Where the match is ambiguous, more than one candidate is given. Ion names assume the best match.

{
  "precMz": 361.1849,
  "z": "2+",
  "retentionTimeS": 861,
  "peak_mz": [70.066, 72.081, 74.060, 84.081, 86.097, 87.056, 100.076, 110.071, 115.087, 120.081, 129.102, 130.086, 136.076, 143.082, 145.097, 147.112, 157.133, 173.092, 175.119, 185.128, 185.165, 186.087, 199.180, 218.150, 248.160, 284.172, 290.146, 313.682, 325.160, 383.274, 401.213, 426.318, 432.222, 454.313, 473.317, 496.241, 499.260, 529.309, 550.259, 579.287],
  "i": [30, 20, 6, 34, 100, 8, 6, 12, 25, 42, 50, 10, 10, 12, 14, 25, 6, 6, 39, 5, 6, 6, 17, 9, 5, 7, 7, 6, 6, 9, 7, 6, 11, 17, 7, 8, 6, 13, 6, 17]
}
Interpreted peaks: {"a(2)": 115.09, "immonium F": 120.08, "b(2)": 143.08, "y(1)": 175.12, "b(3)": 290.15, "y(4)": 432.22, "y(5)": 579.29}
Rank 1: AAFDAAR (confidence 80%)
Neutral mass: 720.355 Da

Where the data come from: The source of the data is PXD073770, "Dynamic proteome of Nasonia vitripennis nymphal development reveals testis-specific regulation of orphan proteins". Sample organism: Nasonia vitripennis. The digest was prepared with trypsin. Run on Q Exactive HF.